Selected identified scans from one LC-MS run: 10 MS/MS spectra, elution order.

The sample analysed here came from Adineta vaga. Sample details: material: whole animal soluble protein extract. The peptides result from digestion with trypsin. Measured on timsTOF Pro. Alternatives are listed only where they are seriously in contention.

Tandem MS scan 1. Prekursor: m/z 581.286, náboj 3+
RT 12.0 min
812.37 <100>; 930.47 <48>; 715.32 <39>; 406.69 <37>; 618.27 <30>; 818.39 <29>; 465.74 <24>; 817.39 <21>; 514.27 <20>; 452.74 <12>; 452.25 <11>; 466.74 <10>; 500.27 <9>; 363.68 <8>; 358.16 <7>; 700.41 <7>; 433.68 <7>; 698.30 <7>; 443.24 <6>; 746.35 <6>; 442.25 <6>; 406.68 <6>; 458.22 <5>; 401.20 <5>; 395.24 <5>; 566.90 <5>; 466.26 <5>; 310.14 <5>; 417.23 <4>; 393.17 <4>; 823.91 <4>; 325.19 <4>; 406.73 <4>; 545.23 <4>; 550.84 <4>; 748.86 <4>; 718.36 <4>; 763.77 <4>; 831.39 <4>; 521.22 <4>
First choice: KKEEAC[Carbamidomethyl]ALPPPC[Carbamidomethyl]EGR (fairly confident, 90%)
Molecular formula: C72H120N22O24S2
Calculated monoisotopic mass: 1740.8287 Da
Precursor neutral mass: 1740.836 Da
Peak assignments: 358.16 is y6(2+); 406.69 is y7(2+); 458.22 is internal KEEA; 465.74 is b8(2+); 514.27 is b9(2+); 521.22 is y4; 618.27 is y5; 698.30 is y6-NH3; 715.32 is y6; 718.36 is a6; 746.35 is b6; 812.37 is y7; 817.39 is b7; 930.47 is b8

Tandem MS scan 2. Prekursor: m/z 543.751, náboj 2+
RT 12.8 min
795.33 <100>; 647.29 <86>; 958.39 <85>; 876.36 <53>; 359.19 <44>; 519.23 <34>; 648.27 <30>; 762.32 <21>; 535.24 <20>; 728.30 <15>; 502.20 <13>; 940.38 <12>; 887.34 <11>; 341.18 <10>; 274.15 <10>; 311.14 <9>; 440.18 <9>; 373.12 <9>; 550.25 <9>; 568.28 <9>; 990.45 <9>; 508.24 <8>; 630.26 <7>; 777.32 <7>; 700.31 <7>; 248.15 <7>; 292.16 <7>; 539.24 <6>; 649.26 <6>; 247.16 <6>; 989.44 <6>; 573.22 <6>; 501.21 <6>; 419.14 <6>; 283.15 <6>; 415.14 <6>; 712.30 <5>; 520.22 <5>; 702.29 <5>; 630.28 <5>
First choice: KYFEC[Carbamidomethyl]PDK (confident, 99%)
Molecular formula: C49H71N11O15S
Calculated monoisotopic mass: 1085.4852 Da
Precursor neutral mass: 1085.487 Da
Peak assignments: 274.15 is b2-H2O; 292.16 is b2; 311.14 is internal YF; 341.18 is y3-H2O; 359.19 is y3; 373.12 is internal C[Carbamidomethyl]PD; 440.18 is internal YFE; 501.21 is y4-H2O; 502.20 is y4-NH3; 519.23 is y4; 535.24 is precursor-NH3(2+); 568.28 is b4; 630.26 is y5-H2O; 648.27 is y5; 700.31 is a5; 728.30 is b5; 777.32 is y6-H2O; 795.33 is y6; 940.38 is b7; 958.39 is y7

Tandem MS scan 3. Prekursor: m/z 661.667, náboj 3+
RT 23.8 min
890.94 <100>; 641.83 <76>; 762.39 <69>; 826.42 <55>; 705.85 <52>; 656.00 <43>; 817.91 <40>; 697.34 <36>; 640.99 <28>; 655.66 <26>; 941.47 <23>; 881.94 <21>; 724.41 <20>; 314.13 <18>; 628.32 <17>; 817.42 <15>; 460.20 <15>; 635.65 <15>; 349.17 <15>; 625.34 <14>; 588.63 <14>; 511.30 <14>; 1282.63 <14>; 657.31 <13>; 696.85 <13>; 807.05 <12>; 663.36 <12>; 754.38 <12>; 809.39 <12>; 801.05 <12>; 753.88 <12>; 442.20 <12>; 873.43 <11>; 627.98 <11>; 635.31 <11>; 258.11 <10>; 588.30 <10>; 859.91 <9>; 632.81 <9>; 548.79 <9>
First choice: TTEQLQGEEDKVNHLNK (confident, 99%)
Molecular formula: C82H135N25O32
Calculated monoisotopic mass: 1981.9705 Da
Precursor neutral mass: 1981.979 Da
Peak assignments: 258.11 is internal EQ; 314.13 is b3-H2O; 442.20 is b4-H2O; 460.20 is b4; 511.30 is y4; 548.79 is y9(2+); 625.34 is y5; 627.98 is y16(3+); 628.32 is y16(3+) isotope; 632.81 is y11-H2O(2+); 641.83 is y11(2+); 655.66 is precursor-H2O(3+); 656.00 is precursor-NH3(3+); 696.85 is y12-H2O(2+); 697.34 is y12-NH3(2+); 705.85 is y12(2+); 724.41 is y6; 753.88 is y13-NH3(2+); 754.38 is y13-NH3(2+) isotope; 762.39 is y13(2+); 817.42 is y14-H2O(2+); 817.91 is y14-NH3(2+); 826.42 is y14(2+); 881.94 is y15-H2O(2+); 890.94 is y15(2+); 941.47 is y16(2+); 1282.63 is y11

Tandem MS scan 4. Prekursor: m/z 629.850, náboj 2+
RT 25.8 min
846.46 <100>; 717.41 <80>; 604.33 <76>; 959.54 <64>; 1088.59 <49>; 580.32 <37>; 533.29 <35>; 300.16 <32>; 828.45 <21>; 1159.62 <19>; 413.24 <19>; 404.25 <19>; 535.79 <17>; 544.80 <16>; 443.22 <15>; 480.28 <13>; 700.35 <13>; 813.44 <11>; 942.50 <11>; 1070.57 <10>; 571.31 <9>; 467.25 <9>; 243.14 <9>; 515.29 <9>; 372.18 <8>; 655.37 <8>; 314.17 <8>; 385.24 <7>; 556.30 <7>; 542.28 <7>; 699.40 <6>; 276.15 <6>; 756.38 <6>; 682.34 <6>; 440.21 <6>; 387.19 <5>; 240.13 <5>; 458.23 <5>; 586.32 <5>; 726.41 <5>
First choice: VAELELAEKEK (confident, 99%)
Molecular formula: C55H95N13O20
Calculated monoisotopic mass: 1257.6816 Da
Precursor neutral mass: 1257.685 Da
Peak assignments: 243.14 is internal EL; 276.15 is y2; 300.16 is b3; 314.17 is internal AEL; 372.18 is internal ELE; 385.24 is a4; 387.19 is internal EKE; 404.25 is y3; 413.24 is b4; 443.22 is internal AELE; 458.23 is internal AEKE; 480.28 is y8(2+); 515.29 is y4-H2O; 533.29 is y4; 535.79 is y9-H2O(2+); 542.28 is b5; 544.80 is y9(2+); 571.31 is y10-H2O(2+); 580.32 is y10(2+); 586.32 is y5-H2O; 604.33 is y5; 655.37 is b6; 699.40 is y6-H2O; 717.41 is y6; 726.41 is b7; 828.45 is y7-H2O; 846.46 is y7; 959.54 is y8; 1070.57 is y9-H2O; 1088.59 is y9; 1159.62 is y10

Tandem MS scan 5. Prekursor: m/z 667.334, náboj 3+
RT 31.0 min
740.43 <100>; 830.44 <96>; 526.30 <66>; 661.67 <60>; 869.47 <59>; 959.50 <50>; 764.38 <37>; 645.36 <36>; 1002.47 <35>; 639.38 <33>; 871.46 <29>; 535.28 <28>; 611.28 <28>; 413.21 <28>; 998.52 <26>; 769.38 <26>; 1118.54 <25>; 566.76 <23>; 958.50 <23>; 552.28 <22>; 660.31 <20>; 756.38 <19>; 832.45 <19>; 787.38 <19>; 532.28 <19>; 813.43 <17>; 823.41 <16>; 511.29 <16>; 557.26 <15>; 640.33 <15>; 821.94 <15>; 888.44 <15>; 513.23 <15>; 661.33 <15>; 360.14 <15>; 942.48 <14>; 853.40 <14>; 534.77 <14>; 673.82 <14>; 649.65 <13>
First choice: EETLKGETNEETLLHEK (confident, 99%)
Molecular formula: C84H138N22O34
Calculated monoisotopic mass: 1998.9746 Da
Precursor neutral mass: 1998.980 Da
Peak assignments: 360.14 is b3; 413.21 is y3; 526.30 is y4; 557.26 is b10-H2O(2+); 639.38 is y5; 640.33 is b6-H2O; 661.33 is precursor-H2O(3+); 740.43 is y6; 764.38 is y13(2+); 769.38 is b7-H2O; 787.38 is b7; 869.47 is y7; 871.46 is y15(2+); 888.44 is b8; 998.52 is y8; 1002.47 is b9

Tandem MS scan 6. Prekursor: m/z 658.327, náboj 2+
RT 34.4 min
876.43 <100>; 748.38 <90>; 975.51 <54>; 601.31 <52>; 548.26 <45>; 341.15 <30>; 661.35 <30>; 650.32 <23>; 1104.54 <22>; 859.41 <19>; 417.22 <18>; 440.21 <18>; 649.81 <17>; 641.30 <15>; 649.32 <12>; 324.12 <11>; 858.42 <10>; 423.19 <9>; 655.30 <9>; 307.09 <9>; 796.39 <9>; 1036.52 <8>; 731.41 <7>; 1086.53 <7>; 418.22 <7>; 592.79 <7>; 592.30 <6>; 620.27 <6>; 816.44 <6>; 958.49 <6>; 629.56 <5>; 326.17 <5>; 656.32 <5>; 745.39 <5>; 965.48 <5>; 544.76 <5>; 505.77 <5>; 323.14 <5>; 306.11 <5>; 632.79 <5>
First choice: NPEVQSLMQNR (confident, 99%)
Molecular formula: C53H90N18O19S
Calculated monoisotopic mass: 1314.6350 Da
Precursor neutral mass: 1314.639 Da
Peak assignments: 323.14 is b3-H2O; 324.12 is b3-NH3; 326.17 is internal PEV; 341.15 is b3; 417.22 is y3; 423.19 is b4-NH3; 440.21 is b4; 548.26 is y4; 592.30 is y10-H2O(2+); 592.79 is y10-NH3(2+); 601.31 is y10(2+); 649.32 is precursor-H2O(2+); 649.81 is precursor-NH3(2+); 650.32 is precursor-NH3(2+) isotope; 655.30 is b6; 661.35 is y5; 748.38 is y6; 858.42 is y7-H2O; 859.41 is y7-NH3; 876.43 is y7; 975.51 is y8; 1086.53 is y9-H2O; 1104.54 is y9

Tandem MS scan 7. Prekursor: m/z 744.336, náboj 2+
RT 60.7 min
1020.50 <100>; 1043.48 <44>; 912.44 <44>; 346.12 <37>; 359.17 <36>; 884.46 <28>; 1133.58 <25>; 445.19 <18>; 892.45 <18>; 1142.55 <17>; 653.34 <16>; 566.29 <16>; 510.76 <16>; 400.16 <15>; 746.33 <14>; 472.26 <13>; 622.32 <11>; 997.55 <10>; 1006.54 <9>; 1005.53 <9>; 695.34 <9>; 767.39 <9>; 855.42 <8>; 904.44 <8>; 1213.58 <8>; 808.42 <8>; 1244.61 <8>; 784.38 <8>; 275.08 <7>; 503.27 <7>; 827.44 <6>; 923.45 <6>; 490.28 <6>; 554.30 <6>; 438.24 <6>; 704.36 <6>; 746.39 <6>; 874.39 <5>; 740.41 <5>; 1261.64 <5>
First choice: C[Carbamidomethyl]NAVMGAMYAFPR (confident, 99%)
Molecular formula: C64H98N18O17S3
Calculated monoisotopic mass: 1486.6519 Da
Precursor neutral mass: 1486.657 Da
Peak assignments: 275.08 is b2; 346.12 is b3; 359.17 is internal AVMG; 445.19 is b4; 490.28 is y4; 653.34 is y5; 784.38 is y6; 855.42 is y7; 912.44 is y8; 1043.48 is y9; 1142.55 is y10; 1213.58 is y11

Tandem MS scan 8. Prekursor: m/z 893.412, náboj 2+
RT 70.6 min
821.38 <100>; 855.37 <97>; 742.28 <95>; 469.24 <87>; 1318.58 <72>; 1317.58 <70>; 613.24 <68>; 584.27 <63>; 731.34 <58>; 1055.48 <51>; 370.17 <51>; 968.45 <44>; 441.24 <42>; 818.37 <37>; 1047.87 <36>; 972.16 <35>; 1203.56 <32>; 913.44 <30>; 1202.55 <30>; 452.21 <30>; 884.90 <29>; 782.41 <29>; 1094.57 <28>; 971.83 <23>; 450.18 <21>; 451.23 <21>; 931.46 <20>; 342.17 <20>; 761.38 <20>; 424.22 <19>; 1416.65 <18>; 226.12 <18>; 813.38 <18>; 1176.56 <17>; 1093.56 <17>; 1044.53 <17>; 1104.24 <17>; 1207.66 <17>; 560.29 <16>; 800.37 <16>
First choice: SGPQVDFSIIEYC[Carbamidomethyl]DR (confident, 99%)
Molecular formula: C77H116N20O27S
Calculated monoisotopic mass: 1784.8039 Da
Protein: Groucho/TLE N-terminal Q-rich domain-containing protein (BJG266_LOCUS8993, A0A813XTM2)
Position in protein: 6-20
Precursor neutral mass: 1784.809 Da
Peak assignments: 226.12 is internal PQ; 342.17 is a4; 370.17 is b4; 441.24 is a5; 450.18 is y3; 451.23 is b5-H2O; 452.21 is b5-NH3; 469.24 is b5; 584.27 is b6; 613.24 is y4; 731.34 is b7; 742.28 is y5; 818.37 is b8; 821.38 is y13(2+); 855.37 is y6; 884.90 is precursor-NH3(2+); 913.44 is b9-H2O; 931.46 is b9; 968.45 is y7; 1044.53 is b10; 1055.48 is y8; 1202.55 is y9; 1203.56 is y9 isotope; 1317.58 is y10; 1318.58 is y10 isotope; 1416.65 is y11

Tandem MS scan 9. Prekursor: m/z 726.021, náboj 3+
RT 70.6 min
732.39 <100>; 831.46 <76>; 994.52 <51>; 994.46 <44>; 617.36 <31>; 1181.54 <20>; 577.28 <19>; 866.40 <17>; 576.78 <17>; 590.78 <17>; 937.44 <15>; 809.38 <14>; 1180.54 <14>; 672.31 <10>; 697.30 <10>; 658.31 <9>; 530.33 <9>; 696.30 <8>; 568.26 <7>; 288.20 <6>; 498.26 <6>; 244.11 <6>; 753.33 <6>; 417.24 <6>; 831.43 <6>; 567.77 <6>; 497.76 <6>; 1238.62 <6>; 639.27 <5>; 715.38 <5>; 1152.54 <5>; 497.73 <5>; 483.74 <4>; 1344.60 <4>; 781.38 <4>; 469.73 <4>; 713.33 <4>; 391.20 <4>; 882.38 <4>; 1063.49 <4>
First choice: IEHDGAGMGAGWYVDSIEIR (fairly confident, 90%)
Molecular formula: C95H142N26O31S
Calculated monoisotopic mass: 2175.0055 Da
Precursor neutral mass: 2175.041 Da
Peak assignments: 244.11 is internal GW; 288.20 is y2; 417.24 is y3; 497.76 is y8(2+); 498.26 is y8(2+) isotope; 530.33 is y4; 617.36 is y5; 732.39 is y6; 831.46 is y7; 994.52 is y8

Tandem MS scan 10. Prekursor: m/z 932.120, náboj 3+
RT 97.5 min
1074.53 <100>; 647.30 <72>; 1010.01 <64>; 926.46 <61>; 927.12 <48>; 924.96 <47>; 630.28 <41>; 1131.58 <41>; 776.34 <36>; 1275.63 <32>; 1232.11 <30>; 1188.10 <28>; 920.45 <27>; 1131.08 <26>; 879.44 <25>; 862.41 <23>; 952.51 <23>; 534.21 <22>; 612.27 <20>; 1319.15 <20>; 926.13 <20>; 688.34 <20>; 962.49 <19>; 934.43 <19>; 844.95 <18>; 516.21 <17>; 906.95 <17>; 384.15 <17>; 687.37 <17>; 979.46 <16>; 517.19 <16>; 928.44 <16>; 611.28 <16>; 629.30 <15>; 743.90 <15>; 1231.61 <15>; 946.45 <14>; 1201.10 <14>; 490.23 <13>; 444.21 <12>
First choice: STSSANVEGIC[Carbamidomethyl]AMLNHAVSILDSVYR (fairly confident, 90%)
Molecular formula: C117H192N34O41S2
Calculated monoisotopic mass: 2793.3426 Da
Precursor neutral mass: 2793.338 Da
Peak assignments: 629.30 is b7-H2O; 630.28 is b7-NH3; 647.30 is b7; 687.37 is y12(2+); 743.90 is y13(2+); 776.34 is b8; 844.95 is y15(2+); 924.96 is y16(2+); 926.13 is precursor-H2O(3+); 926.46 is precursor-H2O(3+) isotope; 928.44 is b10-H2O; 946.45 is b10; 952.51 is y8; 1010.01 is y18(2+); 1074.53 is y19(2+)